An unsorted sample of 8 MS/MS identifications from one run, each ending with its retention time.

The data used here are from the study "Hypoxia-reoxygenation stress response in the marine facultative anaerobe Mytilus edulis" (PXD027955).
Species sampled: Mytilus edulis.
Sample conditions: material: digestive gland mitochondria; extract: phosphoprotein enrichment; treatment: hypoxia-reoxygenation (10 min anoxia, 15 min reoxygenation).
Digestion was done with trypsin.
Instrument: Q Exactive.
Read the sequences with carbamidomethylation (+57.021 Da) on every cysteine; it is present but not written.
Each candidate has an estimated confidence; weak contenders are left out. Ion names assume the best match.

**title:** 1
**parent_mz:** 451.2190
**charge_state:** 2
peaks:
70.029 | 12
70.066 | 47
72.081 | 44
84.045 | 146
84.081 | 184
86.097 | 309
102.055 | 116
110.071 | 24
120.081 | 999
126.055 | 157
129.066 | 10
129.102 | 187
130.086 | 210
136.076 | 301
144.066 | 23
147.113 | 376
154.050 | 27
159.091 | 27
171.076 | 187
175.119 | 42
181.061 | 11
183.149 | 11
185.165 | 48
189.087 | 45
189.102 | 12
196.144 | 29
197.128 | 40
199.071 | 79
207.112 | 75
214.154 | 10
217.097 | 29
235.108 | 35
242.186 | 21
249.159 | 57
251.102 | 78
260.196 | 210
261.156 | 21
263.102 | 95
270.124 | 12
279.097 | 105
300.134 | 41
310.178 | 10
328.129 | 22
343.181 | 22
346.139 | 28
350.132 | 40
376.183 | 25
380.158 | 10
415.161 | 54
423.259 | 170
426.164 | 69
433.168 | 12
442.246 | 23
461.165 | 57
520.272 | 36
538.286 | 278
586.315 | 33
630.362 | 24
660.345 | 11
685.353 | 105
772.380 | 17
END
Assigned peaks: imm(F) at 120.081, y1 at 147.113, imm(L/I) at 86.097, imm(Y) at 136.076, y4 at 538.286, y1-NH3 at 130.086, y2 at 260.196, y1-H2O at 129.102, imm(K-NH3) at 84.081, y3 at 423.259, imm(E-H2O) at 84.045, a1 at 102.055, int. DY at 279.097, y5 at 685.353, int. FD at 263.102, b2-H2O at 199.071, int. DY-CO at 251.102, int. SF-CO at 207.112, int. FDY at 426.164, b4-H2O at 461.165, a2 at 189.087, int. SFD at 350.132, y4-H2O at 520.272, int. SF at 235.108, int. SF-H2O at 217.097, b3-H2O at 346.139, y5^2+ at 343.181, y2-H2O at 242.186, y6 at 772.380
Suggested sequence: ESFDYLK
ID confidence: near certain
Not ruled out: none in contention
tR = 69.8 min

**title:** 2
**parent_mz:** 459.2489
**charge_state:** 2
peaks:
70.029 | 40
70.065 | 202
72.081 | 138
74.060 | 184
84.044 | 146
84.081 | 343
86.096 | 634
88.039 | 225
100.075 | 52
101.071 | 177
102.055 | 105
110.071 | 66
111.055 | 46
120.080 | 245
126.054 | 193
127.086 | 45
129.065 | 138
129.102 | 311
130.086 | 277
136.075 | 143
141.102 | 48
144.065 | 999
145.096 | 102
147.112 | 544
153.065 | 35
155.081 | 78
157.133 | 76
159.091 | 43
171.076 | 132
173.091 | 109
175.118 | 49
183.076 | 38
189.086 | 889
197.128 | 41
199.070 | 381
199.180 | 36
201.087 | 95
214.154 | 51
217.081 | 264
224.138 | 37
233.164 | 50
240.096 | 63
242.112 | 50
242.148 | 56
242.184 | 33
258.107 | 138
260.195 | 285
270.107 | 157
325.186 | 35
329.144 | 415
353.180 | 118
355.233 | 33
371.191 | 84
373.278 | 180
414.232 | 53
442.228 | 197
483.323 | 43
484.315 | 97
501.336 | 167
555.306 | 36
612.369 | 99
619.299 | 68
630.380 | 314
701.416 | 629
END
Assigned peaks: a2 at 189.086, imm(L/I) at 86.096, y6 at 701.416, y1 at 147.112, int. AEQ at 329.144, b2-H2O at 199.070, imm(K-NH3) at 84.081, y5 at 630.380, y1-H2O at 129.102, y2 at 260.195, y1-NH3 at 130.086, b2 at 217.081, a1 at 88.039, int. AEQL at 442.228, imm(T) at 74.060, y3 at 373.278, imm(Q) at 101.071, y4 at 501.336, b3-H2O at 270.107, imm(E-H2O) at 84.044, int. EQ at 258.107, int. EQL-H2O at 353.180, int. TA at 173.091, imm(E) at 102.055, int. TA-CO at 145.096, y5-H2O at 612.369, y4-NH3 at 484.315, int. AE at 201.087, int. EQL at 371.191, int. TA-H2O at 155.081, int. EQ-H2O at 240.096, int. QL at 242.148, int. QL-CO at 214.154, y4-H2O at 483.323, int. AE-H2O at 183.076, y2-H2O at 242.184, int. QLL at 355.233
Suggested sequence: DTAEQLLK
ID confidence: near certain
Not ruled out: none in contention
tR = 56.8 min

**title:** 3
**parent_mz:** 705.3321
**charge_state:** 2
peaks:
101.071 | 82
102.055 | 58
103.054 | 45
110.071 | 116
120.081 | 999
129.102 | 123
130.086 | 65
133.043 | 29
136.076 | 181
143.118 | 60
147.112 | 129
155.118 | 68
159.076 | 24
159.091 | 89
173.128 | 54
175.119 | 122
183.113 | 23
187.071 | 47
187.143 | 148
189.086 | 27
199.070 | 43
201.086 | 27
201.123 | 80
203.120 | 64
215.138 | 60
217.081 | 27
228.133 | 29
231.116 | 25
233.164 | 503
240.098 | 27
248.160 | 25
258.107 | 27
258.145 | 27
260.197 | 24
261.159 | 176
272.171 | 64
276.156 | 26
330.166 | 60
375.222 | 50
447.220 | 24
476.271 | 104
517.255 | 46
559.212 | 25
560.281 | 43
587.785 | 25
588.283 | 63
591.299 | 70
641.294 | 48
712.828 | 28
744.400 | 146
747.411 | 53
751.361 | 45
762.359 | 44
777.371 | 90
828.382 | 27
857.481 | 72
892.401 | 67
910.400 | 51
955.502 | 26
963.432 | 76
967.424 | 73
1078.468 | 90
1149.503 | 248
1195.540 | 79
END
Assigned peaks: imm(F) at 120.081, a2 at 233.164, y10 at 1149.503, b2 at 261.159, y1 at 147.112, y1-H2O at 129.102, y4 at 476.271, y9 at 1078.468, y6 at 777.371, imm(W) at 159.091, int. TV at 201.123, y8 at 963.432, y5 at 591.299, y7 at 892.401, y1-NH3 at 130.086, int. TVE at 330.166, imm(E) at 102.055, int. TV-CO at 173.128, y3 at 375.222, int. AD at 187.071, int. DT-H2O at 199.070, int. ADA at 258.107, int. DT at 217.081, int. DT-CO at 189.086, y2-H2O at 258.145, y2 at 276.156, int. AD-CO at 159.076, b4 at 447.220, int. TV-H2O at 183.113
Suggested sequence: FLADADWDTVEK
ID confidence: near certain
Not ruled out: none in contention
tR = 97.6 min

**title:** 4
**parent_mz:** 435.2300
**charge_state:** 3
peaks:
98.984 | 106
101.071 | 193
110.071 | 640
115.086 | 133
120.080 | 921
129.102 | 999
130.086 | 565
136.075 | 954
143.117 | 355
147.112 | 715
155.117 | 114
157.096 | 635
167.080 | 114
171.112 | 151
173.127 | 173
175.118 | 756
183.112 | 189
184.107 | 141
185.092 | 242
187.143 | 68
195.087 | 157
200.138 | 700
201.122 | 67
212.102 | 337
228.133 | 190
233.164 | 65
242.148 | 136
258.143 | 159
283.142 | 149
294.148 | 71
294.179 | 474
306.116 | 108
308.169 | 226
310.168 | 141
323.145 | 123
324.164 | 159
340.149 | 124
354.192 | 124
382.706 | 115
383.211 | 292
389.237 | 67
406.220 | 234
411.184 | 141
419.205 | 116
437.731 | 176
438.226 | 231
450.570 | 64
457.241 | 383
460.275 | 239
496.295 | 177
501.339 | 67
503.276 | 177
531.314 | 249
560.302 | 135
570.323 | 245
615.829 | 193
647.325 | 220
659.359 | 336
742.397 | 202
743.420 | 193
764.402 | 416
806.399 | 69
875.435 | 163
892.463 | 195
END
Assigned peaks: y1-H2O at 129.102, imm(Y) at 136.075, imm(F) at 120.080, y1 at 147.112, int. NL-CO at 200.138, imm(H) at 110.071, a2 at 157.096, y1-NH3 at 130.086, y2 at 294.179, y6 at 764.402, y3 at 457.241, int. PN at 212.102, y4 at 570.323, b2 at 185.092, y10^3+ at 406.220, y7-NH3^2+ at 438.226, int. GHI at 308.169, int. PNLQGH at 647.325, y7 at 892.463, imm(Q) at 101.071, int. NL at 228.133, y8^2+ at 503.276, y7-NH3 at 875.435, int. GH at 195.087, int. PN-CO at 184.107, int. LQ at 242.148, y9^2+ at 560.302, y5^2+ at 354.192, int. QGH at 323.145, y6^2+ at 382.706, b2-H2O at 167.080
Suggested sequence: SPNLQGHIYFK
ID confidence: near certain
Not ruled out: none in contention
tR = 55.9 min

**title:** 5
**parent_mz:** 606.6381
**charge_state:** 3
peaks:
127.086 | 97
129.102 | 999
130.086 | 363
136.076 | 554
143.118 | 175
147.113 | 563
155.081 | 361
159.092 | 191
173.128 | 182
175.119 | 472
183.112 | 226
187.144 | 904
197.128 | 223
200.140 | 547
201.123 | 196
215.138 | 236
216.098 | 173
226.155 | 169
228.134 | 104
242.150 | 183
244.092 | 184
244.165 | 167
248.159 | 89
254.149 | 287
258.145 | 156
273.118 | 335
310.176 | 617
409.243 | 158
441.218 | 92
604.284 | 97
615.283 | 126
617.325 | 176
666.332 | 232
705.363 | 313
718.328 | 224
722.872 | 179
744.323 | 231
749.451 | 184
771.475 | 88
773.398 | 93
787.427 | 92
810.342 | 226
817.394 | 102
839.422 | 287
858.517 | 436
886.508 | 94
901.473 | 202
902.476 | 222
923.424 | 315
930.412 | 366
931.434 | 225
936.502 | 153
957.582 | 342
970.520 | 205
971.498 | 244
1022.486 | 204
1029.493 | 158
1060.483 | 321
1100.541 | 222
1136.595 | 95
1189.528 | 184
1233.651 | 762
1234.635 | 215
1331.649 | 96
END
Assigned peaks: y1-H2O at 129.102, y2 at 310.176, y1 at 147.113, imm(Y) at 136.076, y1-NH3 at 130.086, b3 at 273.118, y11^2+ at 666.332, y6 at 749.451, y12^2+ at 722.872, y3 at 409.243, y11 at 1331.649, y7 at 886.508, y13^2+ at 773.398
Suggested sequence: NGTTLNDTDHNLLVYK
ID confidence: near certain
Not ruled out: none in contention
tR = 71.0 min

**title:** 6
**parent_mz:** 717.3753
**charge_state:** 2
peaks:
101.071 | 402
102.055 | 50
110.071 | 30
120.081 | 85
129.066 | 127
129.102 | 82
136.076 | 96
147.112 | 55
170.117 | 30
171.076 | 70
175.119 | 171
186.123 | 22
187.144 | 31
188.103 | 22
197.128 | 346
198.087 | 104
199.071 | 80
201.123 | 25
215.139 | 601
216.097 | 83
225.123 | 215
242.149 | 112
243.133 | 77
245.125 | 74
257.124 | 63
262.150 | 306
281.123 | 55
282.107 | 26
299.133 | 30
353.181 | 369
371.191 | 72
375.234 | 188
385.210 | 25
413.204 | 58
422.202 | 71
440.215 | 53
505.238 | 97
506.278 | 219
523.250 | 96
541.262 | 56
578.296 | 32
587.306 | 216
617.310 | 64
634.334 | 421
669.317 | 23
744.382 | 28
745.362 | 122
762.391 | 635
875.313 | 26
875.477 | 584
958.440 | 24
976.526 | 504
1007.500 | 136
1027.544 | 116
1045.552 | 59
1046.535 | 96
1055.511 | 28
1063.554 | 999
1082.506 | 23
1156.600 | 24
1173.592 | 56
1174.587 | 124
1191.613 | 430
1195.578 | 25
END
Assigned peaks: y9 at 1063.554, y6 at 762.391, a2 at 215.139, y7 at 875.477, y8 at 976.526, y10 at 1191.613, y5 at 634.334, imm(Q) at 101.071, b3-H2O at 353.181, y2 at 262.150, y4 at 506.278, y10-H2O^2+ at 587.306, b2-H2O at 225.123, y3 at 375.234, y1 at 175.119, y10-NH3 at 1174.587, y6-NH3 at 745.362, int. IQ at 242.149, int. QS-H2O at 198.087, y9-NH3 at 1046.535, int. QS at 216.097, b2 at 243.133, y2-NH3 at 245.125, b3 at 371.191, y5-NH3 at 617.310, int. QQ at 257.124, y9-H2O at 1045.552, b5-H2O at 541.262, y10-H2O at 1173.592, b4-H2O at 440.215, a1 at 102.055, y6-H2O at 744.382, int. IS at 201.123, int. QS-CO at 188.103
Suggested sequence: EIQSTLQQMISR
ID confidence: near certain
Not ruled out: none in contention
tR = 96.1 min

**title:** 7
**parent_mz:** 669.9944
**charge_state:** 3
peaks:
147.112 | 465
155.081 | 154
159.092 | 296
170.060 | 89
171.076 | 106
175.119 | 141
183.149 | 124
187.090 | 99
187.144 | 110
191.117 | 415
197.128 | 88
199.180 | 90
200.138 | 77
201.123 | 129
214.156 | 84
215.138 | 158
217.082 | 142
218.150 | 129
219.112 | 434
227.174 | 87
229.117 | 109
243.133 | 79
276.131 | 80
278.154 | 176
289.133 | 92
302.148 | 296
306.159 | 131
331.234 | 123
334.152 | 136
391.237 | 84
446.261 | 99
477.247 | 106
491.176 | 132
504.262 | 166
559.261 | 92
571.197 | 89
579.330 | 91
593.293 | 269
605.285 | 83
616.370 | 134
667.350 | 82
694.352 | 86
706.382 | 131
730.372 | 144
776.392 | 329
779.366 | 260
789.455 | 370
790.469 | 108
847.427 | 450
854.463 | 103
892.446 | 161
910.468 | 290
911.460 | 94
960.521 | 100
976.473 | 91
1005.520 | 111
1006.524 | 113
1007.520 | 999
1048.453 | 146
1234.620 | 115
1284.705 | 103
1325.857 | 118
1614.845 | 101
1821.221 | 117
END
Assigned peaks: y1 at 147.112, y8 at 847.427, y7 at 776.392, b9 at 1048.453, y6 at 616.370, b4 at 491.176, y2-NH3 at 201.123, y2 at 218.150, y3 at 331.234, y15-NH3 at 1614.845, y9 at 960.521, y4 at 446.261, b5-NH3 at 571.197, y2-H2O at 200.138
Suggested sequence: MMNNPYPSILACAVDIAK
ID confidence: near certain
Not ruled out: none in contention
tR = 127.2 min

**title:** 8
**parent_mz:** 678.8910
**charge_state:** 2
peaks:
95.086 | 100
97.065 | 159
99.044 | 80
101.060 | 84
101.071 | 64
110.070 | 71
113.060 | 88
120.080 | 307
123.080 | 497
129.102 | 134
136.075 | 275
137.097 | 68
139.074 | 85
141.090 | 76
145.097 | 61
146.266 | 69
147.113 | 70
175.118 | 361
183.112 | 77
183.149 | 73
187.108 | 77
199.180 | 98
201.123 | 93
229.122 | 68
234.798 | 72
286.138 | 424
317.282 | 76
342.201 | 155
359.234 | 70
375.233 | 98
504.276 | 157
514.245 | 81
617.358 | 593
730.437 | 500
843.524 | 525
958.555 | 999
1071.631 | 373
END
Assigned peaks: y8 at 958.555, y5 at 617.358, y7 at 843.524, y6 at 730.437, b3 at 286.138, y9 at 1071.631, y1 at 175.118, y4 at 504.276, int. DIL at 342.201, y3 at 375.233, int. TV at 201.123, b5 at 514.245, int. TV-H2O at 183.112
Suggested sequence: GDILDLLLETVR
ID confidence: near certain
Not ruled out: none in contention
tR = 154.0 min